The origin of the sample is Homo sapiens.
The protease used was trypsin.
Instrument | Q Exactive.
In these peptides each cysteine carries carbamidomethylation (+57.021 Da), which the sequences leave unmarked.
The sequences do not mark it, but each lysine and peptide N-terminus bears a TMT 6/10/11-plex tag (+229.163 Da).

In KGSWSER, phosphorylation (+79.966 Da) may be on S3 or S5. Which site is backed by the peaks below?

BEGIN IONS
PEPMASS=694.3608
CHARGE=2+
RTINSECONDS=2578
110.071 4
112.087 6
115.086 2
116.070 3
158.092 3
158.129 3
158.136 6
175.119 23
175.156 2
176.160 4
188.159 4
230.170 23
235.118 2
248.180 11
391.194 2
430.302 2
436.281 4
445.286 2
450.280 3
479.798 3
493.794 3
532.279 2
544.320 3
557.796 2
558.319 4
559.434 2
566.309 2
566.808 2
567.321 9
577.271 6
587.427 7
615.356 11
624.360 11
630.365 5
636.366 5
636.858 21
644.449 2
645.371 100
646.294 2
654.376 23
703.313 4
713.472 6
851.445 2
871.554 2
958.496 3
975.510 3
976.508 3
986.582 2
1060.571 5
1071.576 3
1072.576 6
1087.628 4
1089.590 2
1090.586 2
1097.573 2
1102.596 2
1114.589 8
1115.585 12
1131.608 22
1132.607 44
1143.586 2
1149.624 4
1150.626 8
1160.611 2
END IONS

The modified site is S3, giving KGS(ph)WSER. ion(s): y3 at 391.194 and y4 at 577.271 | fits: S3 | does not fit: S5.

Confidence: 99%
Peak annotations: R-NH3 immonium at 112.087, y1-NH3 at 158.092, y1 at 175.119, tag ion at 230.170, y3 at 391.194, b4-H3PO4++ at 450.280, b5-H3PO4++ at 493.794, b6-H3PO4++ at 558.319, a1 at 559.434, y4 at 577.271, b1 at 587.427, b2 at 644.449, precursor-H3PO4++ at 645.371, y5-H3PO4 at 646.294, y6-H3PO4 at 703.313, b3-H3PO4 at 713.472, b5-H3PO4 at 986.582